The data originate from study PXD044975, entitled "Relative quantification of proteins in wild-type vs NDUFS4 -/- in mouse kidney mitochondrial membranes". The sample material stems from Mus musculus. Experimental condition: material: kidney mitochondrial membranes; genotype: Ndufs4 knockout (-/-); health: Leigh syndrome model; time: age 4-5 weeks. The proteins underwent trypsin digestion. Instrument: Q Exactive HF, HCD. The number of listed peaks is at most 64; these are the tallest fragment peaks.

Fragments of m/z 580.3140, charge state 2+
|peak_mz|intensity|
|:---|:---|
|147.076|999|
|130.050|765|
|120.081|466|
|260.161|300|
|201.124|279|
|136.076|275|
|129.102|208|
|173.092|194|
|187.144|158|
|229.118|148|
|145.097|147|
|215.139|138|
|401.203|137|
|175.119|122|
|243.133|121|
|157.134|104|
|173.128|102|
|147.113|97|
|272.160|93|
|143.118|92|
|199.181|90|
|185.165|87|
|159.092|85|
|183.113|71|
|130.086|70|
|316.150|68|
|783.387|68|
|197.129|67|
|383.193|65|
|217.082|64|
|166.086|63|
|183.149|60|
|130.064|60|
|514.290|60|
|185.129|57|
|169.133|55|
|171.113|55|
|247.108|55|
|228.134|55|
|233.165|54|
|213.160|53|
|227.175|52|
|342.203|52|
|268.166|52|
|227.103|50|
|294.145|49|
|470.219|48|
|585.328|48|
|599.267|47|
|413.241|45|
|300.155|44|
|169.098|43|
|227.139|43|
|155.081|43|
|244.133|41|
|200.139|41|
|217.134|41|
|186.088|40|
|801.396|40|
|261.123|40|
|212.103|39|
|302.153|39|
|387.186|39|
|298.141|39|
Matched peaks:
147.076 → y1
260.161 → y2
173.092 → b2
272.160 → b3
401.203 → b4
514.290 → b5
585.328 → b6
801.396 → b8
130.050 → y1-17
243.133 → y2-17
342.203 → y3-17
155.081 → b2-18
383.193 → b4-18
783.387 → b8-18
145.097 → a2
143.118 → AV-28 internal
157.134 → IA-28 internal
171.113 → AV internal
185.129 → IA internal
185.165 → VL-28 internal
201.124 → VE-28 internal
213.160 → VL internal
217.082 → SE internal
229.118 → VE internal
298.141 → SEV-18 internal
300.155 → AVE internal
316.150 → SEV internal
387.186 → ASEV internal
413.241 → AVEI internal
Possible identities:
* TAVEIASEVLQ [near certain, 99%]
Formula: C50H86N12O19 | Matched intensity: 59% | Cleavages seen: 8 of 10 | Source protein: UDP-glucuronosyltransferase (Ugt1a10, E9PXN7) | Precursor neutral mass: 1158.613 Da | Specificity: one end was not made by the enzyme | Order taken from the database: T1-A2, S7-E8